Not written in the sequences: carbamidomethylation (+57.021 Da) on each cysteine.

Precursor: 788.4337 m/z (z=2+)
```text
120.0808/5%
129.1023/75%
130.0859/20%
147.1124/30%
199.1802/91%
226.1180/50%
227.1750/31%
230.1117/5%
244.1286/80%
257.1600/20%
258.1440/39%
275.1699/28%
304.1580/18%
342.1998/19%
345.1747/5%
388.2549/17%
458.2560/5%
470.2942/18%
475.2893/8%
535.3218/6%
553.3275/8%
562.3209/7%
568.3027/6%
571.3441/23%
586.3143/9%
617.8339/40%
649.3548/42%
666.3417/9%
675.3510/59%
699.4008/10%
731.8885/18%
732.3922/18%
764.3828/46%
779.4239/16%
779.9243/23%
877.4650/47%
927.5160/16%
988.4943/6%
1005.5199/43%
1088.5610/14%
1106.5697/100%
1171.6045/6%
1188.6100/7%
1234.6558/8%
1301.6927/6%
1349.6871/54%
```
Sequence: IIDKTQLN(deam)SSSLQK (99%)
Mods: deamidation on N8; Precursor error: +0.8 ppm; Intensity explained: 92%; Cleavages seen: 13 of 13; Source protein: Serine/threonine-protein kinase MARK2 (MARK2, Q7KZI7); Position in protein: 83-96; Species: Homo sapiens; Residues whose order the peaks leave open: none
Ion assignments: 1106.57 y10, 199.18 a2, 244.13 internal-DK, 129.10 y1-H2O, 675.35 y12++, 1349.69 y12, 877.47 y8, 764.38 y7, 1005.52 y9, 649.35 y6, 617.83 y11++, 258.14 y2-NH3, 227.18 b2, 147.11 y1, 275.17 y2, 779.92 parent-NH3++, 571.34 b5, 257.16 y2-H2O, 130.09 y1-NH3, 342.20 b3, 732.39 y13++ isotope, 731.89 y13++, 470.29 b4, 388.25 y3, 779.42 parent-H2O++, 927.52 b8, 1088.56 y10-H2O, 699.40 b6, 666.34 y12-H2O++, 475.29 y4, 553.33 b5-H2O, 1234.66 y11, 1188.61 b11, 562.32 y5, 988.49 y9-NH3, 1301.69 b12, 230.11 internal-TQ, 458.26 y4-NH3, 345.17 internal-DKT

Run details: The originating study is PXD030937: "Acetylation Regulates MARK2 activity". Sample source (organism): Homo sapiens. MARK2-KR immunoprecipitated from transfected 293A cells, SDS-PAGE, band excised, reduced, alkylated, in-gel trypsin digested, C18 desalted; Easy nLC 1200, PepMap C18 25 cm, 60 min gradient, Q Exactive HF DDA top15 HCD; Proteome Discoverer search with phospho and acetyl variable modifications. Digested with trypsin. Fragmentation: HCD; instrument: Q Exactive HF.